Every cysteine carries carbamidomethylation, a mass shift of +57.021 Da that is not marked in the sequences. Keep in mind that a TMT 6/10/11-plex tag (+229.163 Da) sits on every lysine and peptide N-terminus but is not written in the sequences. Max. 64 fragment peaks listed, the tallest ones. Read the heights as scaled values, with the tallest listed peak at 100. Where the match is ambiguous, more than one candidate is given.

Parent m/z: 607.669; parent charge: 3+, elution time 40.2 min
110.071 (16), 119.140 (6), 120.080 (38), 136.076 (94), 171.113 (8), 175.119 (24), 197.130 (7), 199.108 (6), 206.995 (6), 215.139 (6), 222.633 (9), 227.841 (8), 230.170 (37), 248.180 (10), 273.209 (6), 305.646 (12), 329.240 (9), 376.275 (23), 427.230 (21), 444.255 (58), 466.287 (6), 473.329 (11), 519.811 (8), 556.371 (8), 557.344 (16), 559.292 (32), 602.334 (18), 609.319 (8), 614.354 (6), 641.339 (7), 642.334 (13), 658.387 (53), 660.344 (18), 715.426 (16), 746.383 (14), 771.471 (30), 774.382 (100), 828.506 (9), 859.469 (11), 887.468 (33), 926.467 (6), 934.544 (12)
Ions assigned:
774.38,b5
136.08,Y immonium
444.26,y4
658.39,y6
230.17,whole tag
887.47,b6
559.29,b3
771.47,y7
175.12,y1
427.23,y4-NH3
660.34,b4
557.34,y5
642.33,b4-H2O
934.54,y8
859.47,a6
329.24,b1
222.63,y4 2+
171.11,int(PT-CO)
197.13,int(LT-H2O)
199.11,int(PT)
215.14,int(LT)
Rank 1: VDDTNLYLTIPTAR (prob. 0.99)
Chemical formula: C78[13C]4H134N19[15N]O26; Protein: Retinol-binding protein 3 (RBP3, P10745); Protein positions: 1183-1196; Peptide ends: one end was not made by the enzyme; Order not fixed by the main ion series: P11-A13

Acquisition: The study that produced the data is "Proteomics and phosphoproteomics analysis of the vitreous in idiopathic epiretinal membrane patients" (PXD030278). The sample comes from Homo sapiens. Recorded for this sample: material: vitreous humor. For digestion, trypsin was used. These are HCD spectra acquired on Orbitrap Exploris 480.